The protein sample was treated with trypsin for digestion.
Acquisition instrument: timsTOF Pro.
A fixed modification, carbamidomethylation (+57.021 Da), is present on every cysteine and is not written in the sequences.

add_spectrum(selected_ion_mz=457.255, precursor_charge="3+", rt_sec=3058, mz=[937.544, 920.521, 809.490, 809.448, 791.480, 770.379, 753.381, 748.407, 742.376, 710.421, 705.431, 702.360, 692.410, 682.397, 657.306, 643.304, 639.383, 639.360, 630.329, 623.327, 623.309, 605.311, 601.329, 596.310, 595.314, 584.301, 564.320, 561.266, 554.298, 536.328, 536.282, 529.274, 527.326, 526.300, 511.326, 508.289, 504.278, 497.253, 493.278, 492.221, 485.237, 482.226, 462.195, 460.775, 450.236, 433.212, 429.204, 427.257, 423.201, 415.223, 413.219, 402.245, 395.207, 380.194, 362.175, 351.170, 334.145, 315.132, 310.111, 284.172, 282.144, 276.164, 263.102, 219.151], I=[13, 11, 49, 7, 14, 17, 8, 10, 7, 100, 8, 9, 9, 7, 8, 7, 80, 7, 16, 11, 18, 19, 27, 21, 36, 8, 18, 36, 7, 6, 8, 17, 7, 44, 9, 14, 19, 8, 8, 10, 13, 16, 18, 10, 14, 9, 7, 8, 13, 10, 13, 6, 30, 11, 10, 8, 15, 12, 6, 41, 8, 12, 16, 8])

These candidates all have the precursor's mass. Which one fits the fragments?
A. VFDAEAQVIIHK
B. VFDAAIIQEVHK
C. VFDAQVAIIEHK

C, VFDAQVAIIEHK. Matched ions (b and y): 4 for A, 4 for B and 10 for C.

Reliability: confident, 99%
Labelled peaks:
- a2, 219.15
- int(FD), 263.10
- y2, 284.17
- int(DAQ), 315.13
- b3, 362.18
- int(IEH), 380.19
- y3-H2O, 395.21
- y3, 413.22
- int(AIIE), 427.26
- b4, 433.21
- int(IIEH), 493.28
- y4-H2O, 508.29
- y4, 526.30
- b5, 561.27
- y5, 639.38
- b6-NH3, 643.30
- y6-H2O, 692.41
- y6, 710.42
- y7-H2O, 791.48
- y7, 809.49
- y8-NH3, 920.52
- y8, 937.54